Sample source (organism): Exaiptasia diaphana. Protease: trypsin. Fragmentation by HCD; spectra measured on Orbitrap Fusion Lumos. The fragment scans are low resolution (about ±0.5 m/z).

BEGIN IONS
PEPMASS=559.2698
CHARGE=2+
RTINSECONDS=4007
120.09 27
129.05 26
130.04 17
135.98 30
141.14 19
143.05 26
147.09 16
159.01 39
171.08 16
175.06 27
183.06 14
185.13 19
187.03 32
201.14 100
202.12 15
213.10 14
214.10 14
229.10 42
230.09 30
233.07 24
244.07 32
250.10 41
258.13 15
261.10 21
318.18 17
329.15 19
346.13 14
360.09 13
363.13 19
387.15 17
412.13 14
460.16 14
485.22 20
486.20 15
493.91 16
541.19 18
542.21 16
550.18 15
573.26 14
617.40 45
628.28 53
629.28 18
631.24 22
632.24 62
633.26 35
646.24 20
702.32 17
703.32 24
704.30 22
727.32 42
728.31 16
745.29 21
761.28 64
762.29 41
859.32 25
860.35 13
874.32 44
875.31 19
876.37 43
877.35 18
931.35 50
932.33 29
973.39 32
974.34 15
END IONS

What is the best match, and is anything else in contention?
GEGLEFFYR (98%)

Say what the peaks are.
120.09 is imm. F; 135.98 is imm. Y; 159.01 is a2+; 175.06 is y1+; 187.03 is b2+; 244.07 is b3+; 329.15 is a4+; 485.22 is y3+; 550.18 is precursor-H2O++; 632.24 is y4+; 761.28 is y5+; 762.29 is y5+ iso1; 874.32 is y6+; 875.31 is y6+ iso1; 931.35 is y7+; 932.33 is y7+ iso1

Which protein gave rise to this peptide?
Uncharacterized protein (A0A913XAC3), residues 131 to 139.

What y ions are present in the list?
y1, y3, y4, y5, y6 and y7.

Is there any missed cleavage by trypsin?
No site was missed.

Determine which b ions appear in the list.
b2 and b3.